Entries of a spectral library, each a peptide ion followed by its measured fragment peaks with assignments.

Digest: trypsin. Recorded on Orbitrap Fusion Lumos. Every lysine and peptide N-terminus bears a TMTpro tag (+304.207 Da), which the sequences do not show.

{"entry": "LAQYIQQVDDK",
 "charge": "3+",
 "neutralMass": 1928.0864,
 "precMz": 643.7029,
 "mass": [136.08, 200.14, 226.82, 226.83, 230.17, 239.11, 240.10, 242.15, 249.16, 257.12, 300.18, 305.21, 309.20, 388.29, 390.30, 390.73, 418.30, 419.26, 445.75, 451.32, 489.33, 506.36, 531.34, 550.39, 566.35, 575.33, 589.40, 617.39, 681.37, 711.36, 731.40, 752.46, 766.46, 780.45, 891.48, 893.54, 908.50, 1003.47, 1019.54, 1021.60],
 "rel": [34, 4, 33, 6, 5, 8, 10, 7, 4, 7, 4, 11, 7, 5, 5, 9, 15, 15, 5, 46, 28, 8, 6, 7, 22, 4, 5, 94, 58, 5, 9, 13, 4, 100, 6, 30, 7, 7, 5, 7],
 "ann": ["imm. Y", "", "", "", "", "", "", "internal-IQ", "", "internal-QQ", "", "cleaved tag", "", "", "a1", "", "b1", "", "y5-H2O 2+", "y1", "b2", "", "", "", "y2", "", "a3", "b3", "y3", "", "", "a4", "", "b4", "y5-NH3", "b5", "y5", "", "y6-NH3", "b6"]}
Confidence: 0.99

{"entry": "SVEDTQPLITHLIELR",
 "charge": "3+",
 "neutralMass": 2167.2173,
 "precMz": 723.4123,
 "mass": [175.12, 183.15, 211.14, 217.08, 226.81, 226.83, 288.20, 322.19, 352.20, 368.20, 390.74, 392.25, 409.71, 418.72, 425.27, 473.30, 473.74, 476.98, 491.31, 497.80, 530.33, 602.87, 620.36, 643.41, 658.39, 675.42, 735.38, 745.30, 780.47, 818.42, 836.43, 853.46, 863.51, 881.52, 920.46, 936.49, 964.49, 994.60, 1107.68, 1204.74],
 "rel": [10, 10, 15, 8, 51, 49, 24, 16, 13, 11, 15, 22, 24, 18, 8, 7, 13, 7, 34, 11, 17, 18, 45, 41, 9, 7, 89, 9, 32, 18, 36, 7, 7, 85, 7, 9, 64, 56, 22, 100],
 "ann": ["y1", "internal-PL-CO", "internal-PL", "internal-DT", "", "", "y2", "", "internal-ITH", "", "y6 2+", "b1", "", "", "internal-PLIT", "b2-H2O", "", "", "b2", "y8 2+", "y4", "y10 2+", "b3", "y5", "y11-NH3 2+", "internal-PLITHL", "b4", "", "y6", "b5-H2O", "b5", "", "y7-H2O", "y7", "", "", "b6", "y8", "y9", "y10"]}
Confidence: 0.99

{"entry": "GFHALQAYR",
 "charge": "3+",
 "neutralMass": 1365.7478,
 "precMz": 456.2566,
 "mass": [110.07, 136.08, 158.09, 175.12, 207.11, 209.10, 226.82, 226.83, 242.15, 309.69, 313.19, 321.16, 323.68, 338.18, 345.21, 359.20, 362.24, 392.19, 409.22, 415.75, 429.73, 479.77, 481.31, 508.30, 509.30, 519.27, 520.25, 537.28, 574.39, 606.32, 618.37, 633.33, 646.36, 650.36, 704.37, 721.40, 750.42, 754.44, 756.44, 858.45],
 "rel": [64, 7, 4, 12, 3, 3, 5, 3, 3, 26, 5, 9, 50, 4, 3, 17, 26, 4, 12, 3, 7, 3, 29, 4, 100, 3, 9, 28, 4, 3, 3, 3, 6, 42, 3, 48, 7, 8, 15, 8],
 "ann": ["imm. H", "imm. Y", "y1-NH3", "y1", "", "internal-HA", "", "", "internal-LQ", "", "internal-ALQ", "y2-NH3", "b3 2+", "y2", "", "b4 2+", "b1", "y3-NH3", "y3", "b5 2+", "y7 2+", "b6 2+", "a2", "", "b2", "y4-H2O", "y4-NH3", "y4", "", "", "a3", "y5-NH3", "b3", "y5", "y6-NH3", "y6", "", "", "", "y7"]}
Confidence: 0.99

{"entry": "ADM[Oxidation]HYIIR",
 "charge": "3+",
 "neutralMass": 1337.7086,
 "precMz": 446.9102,
 "mass": [110.07, 136.08, 167.06, 175.12, 221.10, 223.06, 225.04, 226.82, 271.18, 273.13, 277.15, 288.20, 342.19, 351.21, 356.19, 357.07, 359.03, 361.03, 374.19, 376.25, 392.73, 401.29, 424.73, 425.58, 429.09, 437.72, 463.29, 491.28, 547.33, 560.30, 564.35, 574.31, 638.31, 701.41, 711.38, 736.45, 738.45, 784.44, 899.47, 970.51],
 "rel": [52, 7, 9, 23, 7, 7, 8, 11, 12, 4, 5, 11, 23, 25, 12, 12, 40, 81, 11, 11, 14, 44, 4, 20, 6, 5, 4, 81, 5, 5, 100, 32, 18, 21, 4, 5, 7, 8, 12, 6],
 "ann": ["imm. H", "imm. Y", "", "y1", "", "", "", "", "y2-NH3", "", "internal-YI", "y2", "", "y5 2+", "", "", "", "", "", "b1", "y6-CH4SO 2+", "y3", "y6 2+", "precursor-CH4SO 3+", "", "", "a2", "b2", "y4-NH3", "", "y4", "b3-CH4SO", "b3", "y5", "", "", "", "y6-CH4SO", "y7-CH4SO", ""]}
Confidence: 0.99

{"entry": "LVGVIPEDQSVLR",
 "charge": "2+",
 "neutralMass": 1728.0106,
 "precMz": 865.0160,
 "mass": [175.12, 226.82, 230.17, 305.21, 390.30, 418.30, 470.19, 517.37, 574.39, 584.35, 585.34, 602.36, 637.30, 645.46, 673.46, 717.39, 786.54, 856.51, 927.46, 943.48, 944.48, 1056.56, 1057.57, 1127.66, 1128.66, 1156.63, 1212.66, 1213.66, 1311.72, 1312.73, 1425.81, 1500.86, 1556.87, 1557.88, 1567.89, 1568.88, 1572.89, 1573.90, 1574.90, 1602.89],
 "rel": [12, 13, 10, 11, 18, 51, 6, 23, 15, 4, 4, 58, 12, 6, 27, 10, 34, 6, 4, 24, 27, 10, 12, 5, 8, 5, 16, 41, 13, 42, 8, 13, 8, 12, 7, 32, 19, 52, 100, 6],
 "ann": ["y1", "", "", "cleaved tag", "a1", "b1", "internal-PEDQ", "b2", "b3", "y5-H2O", "y5-NH3", "y5", "", "a4", "b4", "y6", "b5", "", "", "y8", "y8 iso1", "y9", "y9 iso1", "b8", "", "", "y11", "", "y12", "", "", "", "", "", "", "", "", "", "", ""]}
Confidence: 0.99

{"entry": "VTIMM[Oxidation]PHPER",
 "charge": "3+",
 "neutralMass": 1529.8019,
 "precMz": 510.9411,
 "mass": [110.07, 175.12, 207.12, 226.41, 226.82, 226.83, 235.12, 294.25, 305.21, 323.23, 384.19, 401.21, 404.28, 451.32, 462.78, 487.32, 489.61, 505.33, 538.27, 618.41, 635.32, 656.85, 718.36, 745.35, 749.45, 849.40, 863.53, 865.54, 962.49, 1018.00, 1063.53],
 "rel": [28, 31, 13, 8, 100, 25, 22, 10, 18, 16, 12, 69, 26, 40, 8, 11, 17, 49, 23, 76, 86, 16, 25, 14, 28, 17, 12, 17, 12, 11, 17],
 "ann": ["imm. H", "y1", "internal-PH-CO", "", "", "", "internal-PH", "", "cleaved tag", "", "y3-NH3", "y3", "b1", "", "", "b2-H2O", "precursor-CH4SO 3+", "b2", "y4", "b3", "y5", "", "y6-CH4SO", "", "b4", "y7-CH4SO", "", "", "y8-CH4SO", "", "y9-CH4SO"]}
Confidence: 0.98